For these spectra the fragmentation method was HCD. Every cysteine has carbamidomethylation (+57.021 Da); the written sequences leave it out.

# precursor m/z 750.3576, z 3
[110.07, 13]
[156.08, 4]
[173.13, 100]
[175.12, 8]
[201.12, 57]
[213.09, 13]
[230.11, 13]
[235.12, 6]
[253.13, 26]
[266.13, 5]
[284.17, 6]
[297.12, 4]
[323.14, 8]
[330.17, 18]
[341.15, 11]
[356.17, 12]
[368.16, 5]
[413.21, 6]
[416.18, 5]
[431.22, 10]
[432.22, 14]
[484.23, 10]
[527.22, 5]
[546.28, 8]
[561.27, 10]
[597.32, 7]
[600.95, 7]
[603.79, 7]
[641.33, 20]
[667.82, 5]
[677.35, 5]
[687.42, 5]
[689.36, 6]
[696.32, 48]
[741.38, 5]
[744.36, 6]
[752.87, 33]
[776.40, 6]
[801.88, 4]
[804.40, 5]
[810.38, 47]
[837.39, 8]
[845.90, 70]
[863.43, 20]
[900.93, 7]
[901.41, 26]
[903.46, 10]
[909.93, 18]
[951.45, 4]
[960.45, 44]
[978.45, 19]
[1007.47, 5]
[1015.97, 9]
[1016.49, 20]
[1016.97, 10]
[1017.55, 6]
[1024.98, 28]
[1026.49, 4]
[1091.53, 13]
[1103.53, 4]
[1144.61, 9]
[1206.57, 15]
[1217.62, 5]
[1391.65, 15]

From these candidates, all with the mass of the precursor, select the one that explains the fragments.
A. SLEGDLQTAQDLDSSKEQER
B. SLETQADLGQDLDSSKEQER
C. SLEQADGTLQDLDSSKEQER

SLETQADLGQDLDSSKEQER, option B.

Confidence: very strong
Annotated peaks: a2 = 173.13 | y15^2 = 845.90 | b2 = 201.12 | y12^2 = 696.32 | y14^2 = 810.38 | y17^2 = 960.45 | y13^2 = 752.87 | y18^2 = 1024.98 | y16-17^2 = 901.41 | y7 = 863.43 | y8 = 978.45 | y16^2 = 909.93 | b3 = 330.17 | y10 = 1206.57 | y12 = 1391.65 | y3 = 432.22 | y9 = 1091.53 | internal-TQ = 230.11 | y4 = 561.27 | b4 = 431.22 | y18-18^2 = 1015.97 | y15-17^2 = 837.39 | y1 = 175.12 | y9^2 = 546.28 | y10^2 = 603.79 | y16-18^2 = 900.93 | y5 = 689.36 | y6 = 776.40 | b4-18 = 413.21 | precursor-18^3 = 744.36 | internal-TQAD = 416.18 | y11^2 = 667.82 | y14-17^2 = 801.88 | y17-18^2 = 951.45 | b10-17 = 1026.49
Probably co-isolated: FAHQLVYDELHK, 2+, precursor 750.39. Ions: y2 = 284.17 | b3 = 356.17 | b4 = 484.23 | b5 = 597.32 | y7 = 903.46 | y9 = 1144.61